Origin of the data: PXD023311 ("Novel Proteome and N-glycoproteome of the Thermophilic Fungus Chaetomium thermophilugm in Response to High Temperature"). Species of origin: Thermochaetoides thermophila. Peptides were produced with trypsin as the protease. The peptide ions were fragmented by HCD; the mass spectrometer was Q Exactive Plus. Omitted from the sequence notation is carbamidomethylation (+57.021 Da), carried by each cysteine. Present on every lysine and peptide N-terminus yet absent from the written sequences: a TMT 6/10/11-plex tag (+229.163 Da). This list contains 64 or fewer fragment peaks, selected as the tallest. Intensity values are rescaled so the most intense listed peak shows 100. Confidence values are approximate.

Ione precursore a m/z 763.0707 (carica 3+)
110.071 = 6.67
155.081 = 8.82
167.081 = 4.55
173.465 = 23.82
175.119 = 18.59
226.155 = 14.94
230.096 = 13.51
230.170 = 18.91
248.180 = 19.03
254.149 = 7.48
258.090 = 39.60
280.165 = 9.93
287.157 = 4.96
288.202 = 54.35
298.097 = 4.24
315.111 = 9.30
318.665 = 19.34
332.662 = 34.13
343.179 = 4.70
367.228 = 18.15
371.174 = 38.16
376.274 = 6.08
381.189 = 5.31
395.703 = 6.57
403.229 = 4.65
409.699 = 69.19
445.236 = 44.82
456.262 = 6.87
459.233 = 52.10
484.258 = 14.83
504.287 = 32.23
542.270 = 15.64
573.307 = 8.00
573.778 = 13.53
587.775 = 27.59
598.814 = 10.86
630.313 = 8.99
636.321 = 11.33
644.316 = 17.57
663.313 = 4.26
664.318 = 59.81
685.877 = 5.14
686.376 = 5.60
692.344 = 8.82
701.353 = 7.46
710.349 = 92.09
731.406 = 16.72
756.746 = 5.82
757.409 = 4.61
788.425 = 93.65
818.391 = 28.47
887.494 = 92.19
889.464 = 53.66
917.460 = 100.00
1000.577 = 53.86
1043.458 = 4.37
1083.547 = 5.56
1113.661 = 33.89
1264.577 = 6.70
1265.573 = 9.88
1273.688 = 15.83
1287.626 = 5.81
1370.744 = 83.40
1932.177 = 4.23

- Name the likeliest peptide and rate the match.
  HHCPGVPCLIVGTQVDLR [very high, 99%]

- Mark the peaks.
  110.071 -> imm H; 155.081 -> PG internal; 175.119 -> y_1; 230.096 -> CP-CO internal; 230.170 -> tag ion; 254.149 -> PGV internal; 258.090 -> CP internal; 288.202 -> y_2; 298.097 -> HC internal; 315.111 -> CPG internal; 332.662 -> b_3++; 367.228 -> b_1; 371.174 -> PCL internal; 381.189 -> b_4++; 403.229 -> y_3; 409.699 -> b_5++; 459.233 -> b_6++; 484.258 -> PCLI internal; 504.287 -> b_2; 587.775 -> b_8++; 636.321 -> a_3; 644.316 -> b_9++; 664.318 -> b_3; 685.877 -> y_12++; 686.376 -> y_12++ iso1; 731.406 -> y_6; 788.425 -> y_7; 818.391 -> b_5; 887.494 -> y_8; 889.464 -> a_6; 917.460 -> b_6; 1000.577 -> y_9; 1113.661 -> y_10; 1273.688 -> y_11; 1287.626 -> b_9; 1370.744 -> y_12

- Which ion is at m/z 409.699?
  The peak at m/z 409.699 comes from b_5++, that is, the first 5 residues (HHCPG), charge 2+.

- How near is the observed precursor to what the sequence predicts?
  The expected m/z is 763.0715, making the error -1.1 ppm.